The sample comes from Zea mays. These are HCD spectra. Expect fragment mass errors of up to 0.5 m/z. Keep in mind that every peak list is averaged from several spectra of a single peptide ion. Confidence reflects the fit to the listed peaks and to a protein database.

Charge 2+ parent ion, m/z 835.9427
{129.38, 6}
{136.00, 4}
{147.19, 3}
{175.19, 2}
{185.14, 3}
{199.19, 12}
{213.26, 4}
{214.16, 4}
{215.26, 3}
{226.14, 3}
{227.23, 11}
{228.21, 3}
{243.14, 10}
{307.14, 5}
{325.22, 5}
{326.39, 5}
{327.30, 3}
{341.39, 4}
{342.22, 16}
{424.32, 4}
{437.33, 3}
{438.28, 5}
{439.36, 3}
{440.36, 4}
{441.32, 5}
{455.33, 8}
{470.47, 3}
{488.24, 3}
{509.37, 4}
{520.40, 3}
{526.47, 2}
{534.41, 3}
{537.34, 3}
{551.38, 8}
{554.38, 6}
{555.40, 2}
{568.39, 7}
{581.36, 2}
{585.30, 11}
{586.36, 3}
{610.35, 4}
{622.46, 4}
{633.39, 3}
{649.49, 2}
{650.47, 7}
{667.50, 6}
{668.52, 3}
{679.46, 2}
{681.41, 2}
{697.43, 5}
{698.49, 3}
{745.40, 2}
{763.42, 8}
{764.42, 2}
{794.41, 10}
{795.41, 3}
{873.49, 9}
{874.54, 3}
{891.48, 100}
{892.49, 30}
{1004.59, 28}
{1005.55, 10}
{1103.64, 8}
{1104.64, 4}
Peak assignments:
147.19 → y1
199.19 → a2
227.23 → b2
307.14 → y2
440.36 → b4
509.37 → y4
551.38 → b5-NH3
568.39 → b5
610.35 → y5
649.49 → b6-H2O
650.47 → b6-NH3
667.50 → b6
668.52 → b6 iso1
697.43 → y6
698.49 → y6 iso1
794.41 → y7
795.41 → y7 iso1
873.49 → y8-H2O
874.54 → y8-H2O iso1
891.48 → y8
892.49 → y8 iso1
1004.59 → y9
1005.55 → y9 iso1
1103.64 → y10
1104.64 → y10 iso1
Leading candidate: LIVNQVLPPSTSDC[Carbamidomethyl]K (confidence 99%)
Modified residues: carbamidomethylation on C14; Calculated mass: 1669.8709 Da; Bonds covered: 11 of 14; Residues the ladder does not order: V3-N4, S12-D13